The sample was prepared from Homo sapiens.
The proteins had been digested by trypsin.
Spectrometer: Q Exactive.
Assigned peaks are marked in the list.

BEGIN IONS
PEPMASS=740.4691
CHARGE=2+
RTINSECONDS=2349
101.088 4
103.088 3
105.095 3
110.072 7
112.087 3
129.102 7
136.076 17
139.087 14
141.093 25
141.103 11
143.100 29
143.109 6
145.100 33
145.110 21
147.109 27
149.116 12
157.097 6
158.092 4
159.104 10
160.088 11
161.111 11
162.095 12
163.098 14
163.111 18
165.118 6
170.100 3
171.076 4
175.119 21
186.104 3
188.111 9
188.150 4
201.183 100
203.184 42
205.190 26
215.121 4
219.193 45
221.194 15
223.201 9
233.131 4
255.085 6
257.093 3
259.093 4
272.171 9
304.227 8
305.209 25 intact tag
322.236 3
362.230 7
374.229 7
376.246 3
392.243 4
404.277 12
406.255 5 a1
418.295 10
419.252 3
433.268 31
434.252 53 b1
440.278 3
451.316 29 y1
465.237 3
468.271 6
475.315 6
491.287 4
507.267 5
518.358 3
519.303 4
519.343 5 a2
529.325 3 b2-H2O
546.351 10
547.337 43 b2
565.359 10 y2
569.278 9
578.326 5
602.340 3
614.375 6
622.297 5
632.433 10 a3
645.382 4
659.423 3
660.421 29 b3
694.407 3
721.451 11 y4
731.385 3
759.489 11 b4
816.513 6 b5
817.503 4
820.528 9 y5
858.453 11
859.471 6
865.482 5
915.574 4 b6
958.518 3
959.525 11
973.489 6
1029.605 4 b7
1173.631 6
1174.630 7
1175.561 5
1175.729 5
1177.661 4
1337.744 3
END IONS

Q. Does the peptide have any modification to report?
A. Yes. Modification(s): an iTRAQ 8-plex tag on the N-terminus, deamidation on Q1 and an iTRAQ 8-plex tag on K8.

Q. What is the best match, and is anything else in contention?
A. [+304.2054]-Q[+0.9840]LIVGVNK[+304.2054] - 98%

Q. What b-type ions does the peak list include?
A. b1, b2, b3, b4, b5, b6 and b7.

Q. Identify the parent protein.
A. Elongation factor 1-alpha 1 (EEF1A1, P68104), residues 147 to 154; it is shared, with other genes numbering 3.

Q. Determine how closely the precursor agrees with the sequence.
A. The calculated m/z is 740.4714, so the error is -3.1 ppm.